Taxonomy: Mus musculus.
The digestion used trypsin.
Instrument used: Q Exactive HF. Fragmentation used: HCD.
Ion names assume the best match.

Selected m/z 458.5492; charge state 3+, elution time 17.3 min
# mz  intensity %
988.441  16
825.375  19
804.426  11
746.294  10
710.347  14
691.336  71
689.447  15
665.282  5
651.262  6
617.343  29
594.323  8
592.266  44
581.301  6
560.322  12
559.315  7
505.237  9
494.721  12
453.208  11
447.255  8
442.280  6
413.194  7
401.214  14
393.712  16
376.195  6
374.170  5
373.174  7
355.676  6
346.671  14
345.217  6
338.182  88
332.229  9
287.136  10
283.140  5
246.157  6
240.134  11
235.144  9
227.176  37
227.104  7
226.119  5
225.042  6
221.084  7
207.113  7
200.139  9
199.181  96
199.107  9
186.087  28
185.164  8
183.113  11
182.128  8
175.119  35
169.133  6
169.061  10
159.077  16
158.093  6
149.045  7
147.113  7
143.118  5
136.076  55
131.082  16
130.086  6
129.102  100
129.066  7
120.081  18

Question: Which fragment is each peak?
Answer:
* 175.119 = y1
* 338.182 = y2
* 453.208 = y3
* 227.104 = y3 2+
* 581.301 = y4
* 710.347 = y5
* 355.676 = y5 2+
* 825.375 = y6
* 413.194 = y6 2+
* 988.441 = y7
* 494.721 = y7 2+
* 159.077 = b2
* 287.136 = b3
* 158.093 = y1-NH3
* 346.671 = y5-H2O 2+
* 131.082 = a2
* 373.174 = DEK internal
* 136.076 = imm. Y

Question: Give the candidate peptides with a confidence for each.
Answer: {"TGQVYDEKDYR": "almost certain"}